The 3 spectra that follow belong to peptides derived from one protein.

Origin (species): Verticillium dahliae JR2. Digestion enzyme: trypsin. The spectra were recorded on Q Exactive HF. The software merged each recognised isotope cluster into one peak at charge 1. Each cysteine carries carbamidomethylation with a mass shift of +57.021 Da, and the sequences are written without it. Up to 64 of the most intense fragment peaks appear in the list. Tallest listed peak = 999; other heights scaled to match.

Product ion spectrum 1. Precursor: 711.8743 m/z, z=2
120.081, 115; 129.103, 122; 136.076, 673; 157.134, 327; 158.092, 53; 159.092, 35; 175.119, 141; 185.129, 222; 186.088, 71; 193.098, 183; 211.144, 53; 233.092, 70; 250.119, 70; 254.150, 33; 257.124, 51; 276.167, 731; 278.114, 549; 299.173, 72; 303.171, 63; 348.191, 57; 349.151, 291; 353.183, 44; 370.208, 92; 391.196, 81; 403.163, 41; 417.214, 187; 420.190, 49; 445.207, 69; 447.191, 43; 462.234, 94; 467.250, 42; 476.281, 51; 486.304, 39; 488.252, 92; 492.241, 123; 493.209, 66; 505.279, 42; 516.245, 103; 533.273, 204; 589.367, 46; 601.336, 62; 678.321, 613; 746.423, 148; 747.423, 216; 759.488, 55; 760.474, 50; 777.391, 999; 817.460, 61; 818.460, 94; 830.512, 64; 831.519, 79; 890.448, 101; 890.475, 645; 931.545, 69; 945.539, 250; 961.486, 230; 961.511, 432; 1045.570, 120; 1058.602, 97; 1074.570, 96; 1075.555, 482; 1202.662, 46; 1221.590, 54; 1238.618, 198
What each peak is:
ion	m/z
y1 +R	175.119
y2 +T	276.167
y3 +D	391.196
y4 +T	492.241
y5 +W	678.321
y6 +V	777.391
y7 +I	890.475
y8 +A	961.511
y9 +N	1075.555
y10 +Y	1238.618
b2 +AL	185.129
b3 +Y	348.191
b4 +N	462.234
b5 +A	533.273
y1-NH3	158.092
y10-NH3	1221.590
b4-NH3	445.207
b5-NH3	516.245
a2	157.134
a5	505.279
int(NA)	186.088
int(YN-CO)	250.119
int(YN)	278.114
int(NAI)	299.173
int(YNA)	349.151
int(WTD)	403.163
imm. Y	136.076
imm. W	159.092
Match: ALYNAIVWTDTR
Confidence: very strong
Lower-ranked matches: none in contention

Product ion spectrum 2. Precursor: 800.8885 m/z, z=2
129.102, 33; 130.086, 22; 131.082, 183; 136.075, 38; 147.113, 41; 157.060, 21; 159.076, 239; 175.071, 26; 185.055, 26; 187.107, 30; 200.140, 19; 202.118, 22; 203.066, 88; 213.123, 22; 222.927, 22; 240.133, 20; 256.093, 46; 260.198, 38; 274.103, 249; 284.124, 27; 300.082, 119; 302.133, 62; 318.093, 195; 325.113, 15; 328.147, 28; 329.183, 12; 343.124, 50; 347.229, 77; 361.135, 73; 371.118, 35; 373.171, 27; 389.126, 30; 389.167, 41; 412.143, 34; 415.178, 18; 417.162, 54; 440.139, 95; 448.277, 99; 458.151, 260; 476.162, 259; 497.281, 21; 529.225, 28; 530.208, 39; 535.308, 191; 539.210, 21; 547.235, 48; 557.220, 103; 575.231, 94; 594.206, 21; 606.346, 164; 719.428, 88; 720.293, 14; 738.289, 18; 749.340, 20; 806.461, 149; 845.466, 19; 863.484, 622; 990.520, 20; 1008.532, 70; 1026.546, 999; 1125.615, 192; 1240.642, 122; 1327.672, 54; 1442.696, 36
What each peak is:
ion	m/z
y1 +K	147.113
y2 +L	260.198
y3 +S	347.229
y4 +T	448.277
y5 +S	535.308
y6 +A	606.346
y7 +L	719.428
y8 +S	806.461
y9 +G	863.484
y10 +Y	1026.546
y11 +V	1125.615
y12 +D	1240.642
y13 +S	1327.672
y14 +D	1442.696
b2 +SA	159.076
b3 +D	274.103
b4 +S	361.135
b5 +D	476.162
b6 +V	575.231
b7 +Y	738.289
y1-H2O	129.102
y1-NH3	130.086
y9-H2O	845.466
y10-H2O	1008.532
b3-H2O	256.093
b4-H2O	343.124
b5-H2O	458.151
b6-H2O	557.220
a2	131.082
a6	547.235
int(DS-CO)	175.071
int(DS-H2O)	185.055
int(DS)	203.066
int(SDV-H2O)	284.124
int(DSD-H2O)	300.082
int(SDV)	302.133
int(DSD)	318.093
int(GSLA)	329.183
int(DSDV)	417.162
imm. Y	136.075
Match: SADSDVYGSLASTSLK
Confidence: very strong
Lower-ranked matches: none in contention

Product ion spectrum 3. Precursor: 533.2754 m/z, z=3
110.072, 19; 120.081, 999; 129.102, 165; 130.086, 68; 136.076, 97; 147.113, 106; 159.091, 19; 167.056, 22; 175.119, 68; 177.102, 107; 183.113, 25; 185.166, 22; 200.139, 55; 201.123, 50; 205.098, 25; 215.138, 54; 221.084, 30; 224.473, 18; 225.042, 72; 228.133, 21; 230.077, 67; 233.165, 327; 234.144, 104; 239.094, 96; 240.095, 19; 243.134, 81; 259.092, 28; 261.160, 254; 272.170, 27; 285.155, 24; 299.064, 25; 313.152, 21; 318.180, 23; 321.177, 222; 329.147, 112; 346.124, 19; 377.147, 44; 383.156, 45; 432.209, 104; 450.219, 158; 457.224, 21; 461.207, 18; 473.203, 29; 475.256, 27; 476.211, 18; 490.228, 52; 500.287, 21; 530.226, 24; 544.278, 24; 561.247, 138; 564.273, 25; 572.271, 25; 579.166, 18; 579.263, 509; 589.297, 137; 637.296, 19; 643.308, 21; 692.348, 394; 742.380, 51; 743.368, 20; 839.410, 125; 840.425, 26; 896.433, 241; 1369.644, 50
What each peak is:
ion	m/z
y1 +K	147.113
y2 +S	234.144
y3 +S	321.177
y4 +E	450.219
y5 +E	579.263
y6 +I	692.348
y7 +F	839.410
y8 +G	896.433
b2 +FL	261.160
b4 +VD	475.256
b5 +N	589.297
y1-H2O	129.102
y1-NH3	130.086
y4-H2O	432.209
y5-H2O	561.247
b5-NH3	572.271
b7-NH3	742.380
a2	233.165
int(GF-CO)	177.102
int(NL-CO)	200.139
int(GF)	205.098
int(IE-CO)	215.138
int(NL)	228.133
int(DN)	230.077
int(IE)	243.134
int(EE)	259.092
int(NLG)	285.155
int(LGF)	318.180
int(VDN)	329.147
int(EES)	346.124
imm. F	120.081
Match: FLVDNLGFIEESSK
Confidence: very strong
Lower-ranked matches: none in contention

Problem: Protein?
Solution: glycerol kinase (BJF96_g3892, A0A2J8C735).

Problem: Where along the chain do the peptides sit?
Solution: ALYNAIVWTDTR (101-112), SADSDVYGSLASTSLK (230-245), FLVDNLGFIEESSK (327-340).

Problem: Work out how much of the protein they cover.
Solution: 8% coverage, from 42 of 512 residues.